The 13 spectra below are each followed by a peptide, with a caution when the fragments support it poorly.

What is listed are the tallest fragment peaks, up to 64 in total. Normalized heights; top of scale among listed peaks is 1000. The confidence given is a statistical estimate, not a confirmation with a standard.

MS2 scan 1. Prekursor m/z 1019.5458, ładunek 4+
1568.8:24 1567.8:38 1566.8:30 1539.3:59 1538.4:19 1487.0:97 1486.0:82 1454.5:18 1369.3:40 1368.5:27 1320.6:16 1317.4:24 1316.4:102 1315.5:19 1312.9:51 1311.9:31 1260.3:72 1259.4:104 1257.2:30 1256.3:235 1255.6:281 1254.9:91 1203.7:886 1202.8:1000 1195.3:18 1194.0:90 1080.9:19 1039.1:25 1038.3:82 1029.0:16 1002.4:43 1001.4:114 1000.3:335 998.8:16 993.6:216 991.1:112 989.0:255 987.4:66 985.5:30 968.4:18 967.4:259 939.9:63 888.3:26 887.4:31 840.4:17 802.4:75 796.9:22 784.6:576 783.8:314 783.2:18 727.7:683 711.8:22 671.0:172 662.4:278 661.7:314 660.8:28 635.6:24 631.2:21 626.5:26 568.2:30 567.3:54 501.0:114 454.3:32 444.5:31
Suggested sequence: (tmt)-AMQAAGQIPATALLPTM(cam)TPDGLAVTPTPVPVVGSQMTR, 25%; (tmt)-AMQAAGQIPATALLPTMTPDGLAVTPTPVPVVGSQM(cam)TR, 10%; (tmt)-AMQAAGQIPATALLPTMTPD(cam)GLAVTPTPVPVVGSQMTR, 5%; another sequence or form, 60%
Assigned peaks under the best match:
mz,ion
727.7,b13 2+
1000.3,b8
1255.6,y24 2+
662.4,y6-NH3
671.0,b12 2+
501.0,b8 2+
1001.4,b8 M+1
1311.9,y25 2+
887.4,b7
1566.8,b14
631.2,b4

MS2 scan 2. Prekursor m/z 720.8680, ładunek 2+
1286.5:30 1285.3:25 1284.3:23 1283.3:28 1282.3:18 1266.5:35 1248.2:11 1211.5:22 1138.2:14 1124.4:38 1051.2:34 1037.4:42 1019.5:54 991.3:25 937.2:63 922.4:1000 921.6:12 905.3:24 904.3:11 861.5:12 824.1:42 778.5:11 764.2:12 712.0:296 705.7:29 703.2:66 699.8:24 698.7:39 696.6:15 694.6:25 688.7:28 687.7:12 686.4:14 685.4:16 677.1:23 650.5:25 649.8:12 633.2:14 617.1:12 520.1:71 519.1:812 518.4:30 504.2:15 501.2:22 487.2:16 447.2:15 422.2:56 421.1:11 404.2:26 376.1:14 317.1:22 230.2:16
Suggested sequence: (tmt)-SSN(deam)GTFINSQR, 99%
Calculated monoisotopic mass: 1439.7208 Da; Matched intensity: 74%; Cleavages seen: 5 of 10
Assigned peaks:
mz,ion
922.4,y8
519.1,b3
712.0,precursor-H2O 2+
520.1,b3 M+1
1019.5,y9-H2O
1037.4,y9
1124.4,y10
1266.5,b10
404.2,b2
905.3,y8-NH3
677.1,b5
317.1,b1
501.2,b3-H2O
376.1,a2

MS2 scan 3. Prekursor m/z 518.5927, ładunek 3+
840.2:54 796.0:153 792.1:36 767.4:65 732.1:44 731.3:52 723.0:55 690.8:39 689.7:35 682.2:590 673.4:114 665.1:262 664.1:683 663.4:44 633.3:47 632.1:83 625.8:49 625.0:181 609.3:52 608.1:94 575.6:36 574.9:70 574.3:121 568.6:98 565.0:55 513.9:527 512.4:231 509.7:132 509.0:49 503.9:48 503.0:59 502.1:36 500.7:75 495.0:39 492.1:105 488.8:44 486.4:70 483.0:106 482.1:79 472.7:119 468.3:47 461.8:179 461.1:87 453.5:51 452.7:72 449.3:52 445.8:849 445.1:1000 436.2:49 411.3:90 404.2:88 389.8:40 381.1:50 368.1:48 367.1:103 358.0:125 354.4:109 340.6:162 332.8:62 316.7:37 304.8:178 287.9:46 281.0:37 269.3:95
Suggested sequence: (tmt)-YGDVPC(cam)LDQTR as its M+1 isotope, 90%
Calculated monoisotopic mass: 1551.7554 Da; Matched intensity: 27%; Cleavages seen: 3 of 10
Assigned peaks:
mz,ion
445.1,y7 2+
664.1,b4
665.1,b4 M+1
512.4,precursor-H2O 3+
404.2,y3
316.7,y5 2+

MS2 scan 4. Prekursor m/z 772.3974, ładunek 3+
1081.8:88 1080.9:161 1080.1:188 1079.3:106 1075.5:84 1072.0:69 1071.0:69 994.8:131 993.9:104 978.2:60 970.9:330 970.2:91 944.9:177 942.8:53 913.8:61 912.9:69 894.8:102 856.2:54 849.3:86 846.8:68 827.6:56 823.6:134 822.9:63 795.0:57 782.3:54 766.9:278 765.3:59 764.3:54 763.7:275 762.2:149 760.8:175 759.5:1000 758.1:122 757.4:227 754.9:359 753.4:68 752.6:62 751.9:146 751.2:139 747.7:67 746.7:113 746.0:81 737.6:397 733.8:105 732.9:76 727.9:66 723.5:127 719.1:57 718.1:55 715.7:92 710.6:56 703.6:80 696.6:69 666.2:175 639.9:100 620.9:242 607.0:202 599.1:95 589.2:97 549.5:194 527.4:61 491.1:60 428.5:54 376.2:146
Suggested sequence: (tmt)-VVVAENFDDIVNEEDK(tmt) plus a sodium ion in place of a proton (+21.982 Da), site not determined, 90%
Assigned peaks:
mz,ion
737.6,y10 2+
970.9,b15 2+
607.0,y8 2+
549.5,y7 2+
944.9,y14 2+
376.2,y1
823.6,b6-H2O
993.9,y15 2+
894.8,y13 2+
715.7,b11 2+
912.9,b14 2+
753.4,y4-H2O
527.4,b3
795.0,y11 2+
428.5,b2

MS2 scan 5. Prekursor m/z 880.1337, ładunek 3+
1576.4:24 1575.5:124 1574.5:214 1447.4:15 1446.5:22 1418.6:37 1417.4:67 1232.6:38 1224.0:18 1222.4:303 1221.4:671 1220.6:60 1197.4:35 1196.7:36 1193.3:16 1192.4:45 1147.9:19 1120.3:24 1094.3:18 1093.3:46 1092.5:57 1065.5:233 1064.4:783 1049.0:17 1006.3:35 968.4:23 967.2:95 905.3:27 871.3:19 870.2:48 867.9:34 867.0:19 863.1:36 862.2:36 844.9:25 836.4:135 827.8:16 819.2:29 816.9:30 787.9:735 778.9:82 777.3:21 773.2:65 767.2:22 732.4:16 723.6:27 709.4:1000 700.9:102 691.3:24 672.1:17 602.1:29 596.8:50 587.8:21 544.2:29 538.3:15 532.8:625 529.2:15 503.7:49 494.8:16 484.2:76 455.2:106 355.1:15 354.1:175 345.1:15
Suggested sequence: (tmt)-PQPPQQTSQPQQPPPTQQAVAR, 99%
Calculated monoisotopic mass: 2637.3826 Da; Matched intensity: 85%; Cleavages seen: 12 of 21
Assigned peaks:
mz,ion
709.4,y13 2+
1064.4,y10
787.9,b12 2+
1221.4,b9
532.8,y10 2+
1222.4,b9 M+1
1065.5,y10 M+1
1574.5,b12
836.4,b13 2+
1575.5,b12 M+1
455.2,b2
700.9,y13-NH3 2+
967.2,y9
778.9,b12-H2O 2+
484.2,y9 2+
1417.4,y13
1092.5,y20 2+
596.8,y11 2+
870.2,y8
1192.4,y11
1232.6,b21 2+
1006.3,b7
816.9,y15 2+
544.2,y5
723.6,b11 2+
905.3,b6
968.4,y9 M+1
1446.5,b11
777.3,b5
871.3,y8 M+1
672.1,y6
1193.3,y11 M+1
1447.4,b11 M+1

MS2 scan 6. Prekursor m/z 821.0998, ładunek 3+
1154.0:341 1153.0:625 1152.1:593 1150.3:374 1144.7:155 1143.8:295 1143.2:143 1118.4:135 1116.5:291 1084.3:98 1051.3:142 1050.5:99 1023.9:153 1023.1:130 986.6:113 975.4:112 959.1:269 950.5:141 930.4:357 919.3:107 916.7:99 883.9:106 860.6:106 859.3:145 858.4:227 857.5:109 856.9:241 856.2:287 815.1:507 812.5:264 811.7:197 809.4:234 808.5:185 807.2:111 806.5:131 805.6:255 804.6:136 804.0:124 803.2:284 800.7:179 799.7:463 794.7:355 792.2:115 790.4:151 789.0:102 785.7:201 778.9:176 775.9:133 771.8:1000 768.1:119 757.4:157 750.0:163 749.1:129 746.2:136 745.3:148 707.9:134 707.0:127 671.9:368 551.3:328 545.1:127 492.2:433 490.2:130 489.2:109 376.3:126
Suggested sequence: (tmt)-WEAERAELQAQVAFLQGER as its M+1 isotope, 99%
Calculated monoisotopic mass: 2459.2760 Da; Matched intensity: 28%; Cleavages seen: 9 of 18
Assigned peaks:
mz,ion
771.8,b11 2+
815.1,precursor-H2O 3+
671.9,b9 2+
930.4,b14 2+
551.3,b7 2+
1143.8,b18 2+
858.4,y15 2+
745.3,b4 or y13 2+
1118.4,y10
1023.1,y18 2+
545.1,b2
986.6,b15 2+
489.2,y4
919.3,y8

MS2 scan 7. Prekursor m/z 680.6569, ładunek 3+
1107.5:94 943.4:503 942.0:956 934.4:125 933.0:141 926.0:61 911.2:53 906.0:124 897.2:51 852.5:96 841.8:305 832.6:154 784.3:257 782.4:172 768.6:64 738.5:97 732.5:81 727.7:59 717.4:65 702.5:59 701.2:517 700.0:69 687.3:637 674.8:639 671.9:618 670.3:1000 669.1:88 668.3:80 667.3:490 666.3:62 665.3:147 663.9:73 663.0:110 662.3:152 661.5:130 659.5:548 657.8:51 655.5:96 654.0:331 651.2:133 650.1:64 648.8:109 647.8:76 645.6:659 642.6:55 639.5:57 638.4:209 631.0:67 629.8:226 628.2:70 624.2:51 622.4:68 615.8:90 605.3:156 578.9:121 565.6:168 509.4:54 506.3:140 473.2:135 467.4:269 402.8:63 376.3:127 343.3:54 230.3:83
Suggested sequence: (tmt)-NEIDNYEEDYQK(tmt), carrying a sodium ion in place of a proton (+21.982 Da) at an undetermined site, 90%
Assigned peaks:
mz,ion
670.3,y8 2+
674.8,precursor-H2O 3+
687.3,b9 2+
701.2,b4
667.3,y3
467.4,y5 2+
784.3,y10 2+
629.8,b8 2+
782.4,y4
473.2,b2
661.5,y8-H2O 2+
376.3,y1
1107.5,b7
668.3,y3 M+1
727.7,y9 2+

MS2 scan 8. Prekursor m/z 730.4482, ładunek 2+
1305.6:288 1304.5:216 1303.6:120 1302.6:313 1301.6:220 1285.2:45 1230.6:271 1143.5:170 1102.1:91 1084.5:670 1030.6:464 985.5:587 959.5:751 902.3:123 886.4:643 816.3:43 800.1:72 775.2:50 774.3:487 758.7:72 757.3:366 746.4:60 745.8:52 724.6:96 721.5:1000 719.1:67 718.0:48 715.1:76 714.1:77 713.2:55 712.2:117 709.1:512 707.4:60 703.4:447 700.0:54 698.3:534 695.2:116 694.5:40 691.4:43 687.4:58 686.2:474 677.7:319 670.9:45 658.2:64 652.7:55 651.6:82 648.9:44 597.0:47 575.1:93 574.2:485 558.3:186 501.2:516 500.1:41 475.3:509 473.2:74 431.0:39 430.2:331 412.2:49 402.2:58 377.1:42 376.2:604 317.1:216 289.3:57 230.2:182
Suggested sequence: (tmt)-SLAGQAEVVK(tmt), 99%
Calculated monoisotopic mass: 1458.8812 Da; Matched intensity: 67%; Cleavages seen: 9 of 9; Peptide ends: one end was not made by the enzyme
Assigned peaks:
mz,ion
721.5,precursor-H2O 2+
959.5,y7
1084.5,b9
886.4,b7
376.2,y1
985.5,b8
501.2,b3
475.3,y2
774.3,y5
574.2,y3
686.2,b5
1030.6,y8
703.4,y4
757.3,b6
430.2,b2
317.1,b1
558.3,b4
1143.5,y9
902.3,y6
575.1,y3 M+1
473.2,a3
687.4,b5 M+1
402.2,a2
289.3,a1
775.2,y5 M+1
412.2,b2-H2O
377.1,y1 M+1
431.0,b2 M+1

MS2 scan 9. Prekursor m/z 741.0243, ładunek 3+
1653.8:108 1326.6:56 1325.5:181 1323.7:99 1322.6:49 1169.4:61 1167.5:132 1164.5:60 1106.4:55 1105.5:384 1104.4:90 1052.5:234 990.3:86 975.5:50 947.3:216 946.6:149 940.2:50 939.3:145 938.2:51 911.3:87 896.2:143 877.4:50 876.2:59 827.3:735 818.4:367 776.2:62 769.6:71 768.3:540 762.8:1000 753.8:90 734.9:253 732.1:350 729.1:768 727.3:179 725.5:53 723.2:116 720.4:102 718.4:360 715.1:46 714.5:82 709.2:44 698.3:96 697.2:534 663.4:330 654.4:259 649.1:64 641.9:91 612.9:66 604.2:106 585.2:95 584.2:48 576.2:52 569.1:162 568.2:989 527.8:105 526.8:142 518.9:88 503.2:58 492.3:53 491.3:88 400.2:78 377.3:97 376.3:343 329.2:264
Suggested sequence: (tmt)-SGETN(deam)GYLDGTQAEPAAGPR, 90%
Calculated monoisotopic mass: 2220.0498 Da; Matched intensity: 70%; Cleavages seen: 14 of 19
Assigned peaks:
mz,ion
762.8,b13 2+
568.2,y6
827.3,b14 2+
768.3,y8
697.2,y7
818.4,b14-H2O 2+
718.4,b12-H2O 2+
663.4,b11 2+
329.2,y3
654.4,b11-H2O 2+
734.9,precursor-H2O 3+
1052.5,b8
947.3,b17 2+
1325.5,b11
727.3,b12 2+
569.1,y6 M+1
939.3,b7
526.8,b8 2+
1167.5,b9
723.2,y14 2+
604.2,b4
698.3,y7 M+1
585.2,y12 2+
641.9,y13 2+
753.8,b13-H2O 2+
518.9,y11-H2O 2+
911.3,b16 2+ or a7
714.5,y14-H2O 2+
400.2,y4
612.9,b10 2+
776.2,b6
1169.4,y12
503.2,b3
1326.6,b11 M+1
975.5,b18 2+
940.2,b7 M+1
584.2,b9 2+

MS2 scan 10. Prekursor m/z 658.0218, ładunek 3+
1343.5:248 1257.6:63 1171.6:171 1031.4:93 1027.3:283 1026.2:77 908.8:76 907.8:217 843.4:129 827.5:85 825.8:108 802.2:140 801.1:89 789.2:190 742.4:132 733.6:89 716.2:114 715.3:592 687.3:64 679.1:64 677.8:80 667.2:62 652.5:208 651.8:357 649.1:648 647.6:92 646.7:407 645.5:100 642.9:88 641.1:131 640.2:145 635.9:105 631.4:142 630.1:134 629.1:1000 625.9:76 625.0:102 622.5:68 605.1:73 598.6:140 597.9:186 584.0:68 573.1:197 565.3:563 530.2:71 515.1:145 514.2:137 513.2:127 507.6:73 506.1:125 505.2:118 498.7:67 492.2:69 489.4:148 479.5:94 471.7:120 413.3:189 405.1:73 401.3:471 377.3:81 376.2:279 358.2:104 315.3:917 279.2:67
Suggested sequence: (tmt)-RQN(deam)GDQAEQPELK(tmt), 95%
Calculated monoisotopic mass: 1971.0427 Da; Matched intensity: 47%; Cleavages seen: 8 of 12
Assigned peaks:
mz,ion
629.1,b9 2+ or b3
315.3,b3 2+
715.3,y4
565.3,b8 2+
401.3,b5 2+
651.8,precursor-H2O 3+
376.2,y1
1343.5,y10
1171.6,y8
489.4,y2
514.2,b2
742.4,b11 2+
843.4,y5
716.2,y4 M+1
377.3,y1 M+1
677.8,b10 2+
1257.6,b9

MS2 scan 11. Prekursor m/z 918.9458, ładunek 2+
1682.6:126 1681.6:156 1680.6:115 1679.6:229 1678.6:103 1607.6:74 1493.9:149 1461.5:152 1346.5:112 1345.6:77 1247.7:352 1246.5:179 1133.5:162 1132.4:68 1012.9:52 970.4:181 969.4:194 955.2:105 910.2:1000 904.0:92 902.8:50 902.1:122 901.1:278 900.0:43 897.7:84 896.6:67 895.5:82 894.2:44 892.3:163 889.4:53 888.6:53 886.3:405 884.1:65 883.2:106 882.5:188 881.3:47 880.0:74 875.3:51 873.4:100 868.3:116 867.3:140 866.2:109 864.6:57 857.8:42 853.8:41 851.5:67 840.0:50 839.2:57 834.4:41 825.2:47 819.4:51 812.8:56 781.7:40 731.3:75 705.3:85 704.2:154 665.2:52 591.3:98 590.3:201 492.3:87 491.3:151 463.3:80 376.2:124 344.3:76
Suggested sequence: (tmt)-NFVNYSGC(cam)C(cam)EK(tmt) as its M+1 isotope, 95%
Calculated monoisotopic mass: 1834.8748 Da; Matched intensity: 37%; Cleavages seen: 9 of 10
Assigned peaks:
mz,ion
910.2,precursor-NH3 2+
590.3,b3
969.4,y6
882.5,y5
1246.5,y8
704.2,b4
491.3,b2
867.3,b5
376.2,y1
591.3,b3 M+1
705.3,b4 M+1
463.3,a2
1345.6,y9
344.3,b1
1132.4,y7
665.2,y3
825.2,y4

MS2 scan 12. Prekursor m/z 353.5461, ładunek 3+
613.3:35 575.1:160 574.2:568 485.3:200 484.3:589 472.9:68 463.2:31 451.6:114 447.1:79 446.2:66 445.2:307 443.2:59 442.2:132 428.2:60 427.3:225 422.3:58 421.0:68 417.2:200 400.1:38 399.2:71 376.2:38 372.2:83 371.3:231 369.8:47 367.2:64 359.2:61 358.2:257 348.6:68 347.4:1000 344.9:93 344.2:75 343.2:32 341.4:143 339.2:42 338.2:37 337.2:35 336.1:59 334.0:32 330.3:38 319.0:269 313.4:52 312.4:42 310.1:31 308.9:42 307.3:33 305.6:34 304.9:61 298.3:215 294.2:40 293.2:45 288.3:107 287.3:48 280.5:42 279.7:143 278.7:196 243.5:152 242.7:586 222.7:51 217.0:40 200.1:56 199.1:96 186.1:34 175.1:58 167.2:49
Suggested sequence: (tmt)-TLENPVR as its M+1 isotope, 60%; another sequence or form, 40%
Assigned peaks:
mz,ion
347.4,precursor-H2O 3+
371.3,y3
442.2,b6 2+
372.2,y3 M+1
175.1,y1

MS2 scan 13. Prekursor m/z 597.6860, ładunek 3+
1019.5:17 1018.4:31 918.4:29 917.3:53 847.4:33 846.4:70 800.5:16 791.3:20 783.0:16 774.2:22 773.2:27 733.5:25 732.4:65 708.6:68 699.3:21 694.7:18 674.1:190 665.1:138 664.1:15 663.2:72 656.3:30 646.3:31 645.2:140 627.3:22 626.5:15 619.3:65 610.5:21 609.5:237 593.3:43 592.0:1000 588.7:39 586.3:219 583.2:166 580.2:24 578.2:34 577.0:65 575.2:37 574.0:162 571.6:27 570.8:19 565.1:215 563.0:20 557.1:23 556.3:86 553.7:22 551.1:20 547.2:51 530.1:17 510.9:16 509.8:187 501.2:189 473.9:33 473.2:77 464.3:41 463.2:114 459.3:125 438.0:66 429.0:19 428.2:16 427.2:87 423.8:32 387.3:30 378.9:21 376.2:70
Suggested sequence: (tmt)-YLILNATQAE(-h2o)SK(tmt), 55%; (tmt)-YLILNATQAES(-h2o)K(tmt), 30%
Assigned peaks under the best match:
mz,ion
592.0,precursor-H2O 3+
609.5,b9 2+
565.1,b8-H2O 2+ or b8-NH3 2+
501.2,b7-H2O 2+ or b7-NH3 2+
509.8,b7 2+
574.0,y3 or b8 2+
645.2,y4
665.1,b10 2+
459.3,b6 2+
463.2,y2
556.3,y3-H2O
473.2,y7 2+
376.2,y1
846.4,b5
732.4,b4
619.3,b3
917.3,b6
464.3,y2 M+1
847.4,b5 M+1
1018.4,b7
646.3,y4 M+1
918.4,b6 M+1
773.2,y5
733.5,b4 M+1
557.1,y3-H2O M+1
627.3,y4-H2O
1019.5,b7 M+1

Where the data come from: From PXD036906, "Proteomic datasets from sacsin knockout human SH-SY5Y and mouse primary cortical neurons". The analysed material came from Mus musculus. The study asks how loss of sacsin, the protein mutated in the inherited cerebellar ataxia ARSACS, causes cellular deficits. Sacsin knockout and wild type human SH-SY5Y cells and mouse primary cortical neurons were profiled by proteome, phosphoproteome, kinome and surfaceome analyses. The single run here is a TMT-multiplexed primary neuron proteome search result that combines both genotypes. Digestion enzyme: trypsin. Spectra were acquired by CID fragmentation. Expect fragment mass errors of up to 0.5 m/z.